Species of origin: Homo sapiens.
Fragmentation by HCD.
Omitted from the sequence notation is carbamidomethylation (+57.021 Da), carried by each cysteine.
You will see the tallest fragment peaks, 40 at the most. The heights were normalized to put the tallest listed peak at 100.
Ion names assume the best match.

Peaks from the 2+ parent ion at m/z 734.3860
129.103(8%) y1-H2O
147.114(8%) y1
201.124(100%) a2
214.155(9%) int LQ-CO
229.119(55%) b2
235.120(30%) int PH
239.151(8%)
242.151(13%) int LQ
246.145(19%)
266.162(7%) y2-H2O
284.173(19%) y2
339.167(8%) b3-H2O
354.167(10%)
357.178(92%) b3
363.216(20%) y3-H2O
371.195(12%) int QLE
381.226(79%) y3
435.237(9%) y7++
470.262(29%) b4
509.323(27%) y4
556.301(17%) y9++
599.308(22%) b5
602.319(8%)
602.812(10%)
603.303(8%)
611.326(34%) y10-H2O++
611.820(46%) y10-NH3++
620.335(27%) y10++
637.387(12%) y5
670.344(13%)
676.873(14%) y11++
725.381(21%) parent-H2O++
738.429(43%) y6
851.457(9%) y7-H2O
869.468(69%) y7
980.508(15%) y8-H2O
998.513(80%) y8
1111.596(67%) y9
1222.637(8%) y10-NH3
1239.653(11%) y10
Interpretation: DLQLEMTQKPHK, probability 99%
Calculated mass: 1466.7551 Da | Precursor error: +1.6 ppm | Backbone bonds with an ion: 11 of 11 | Source protein: Branched-chain-amino-acid aminotransferase, mitochondrial (BCAT2, O15382)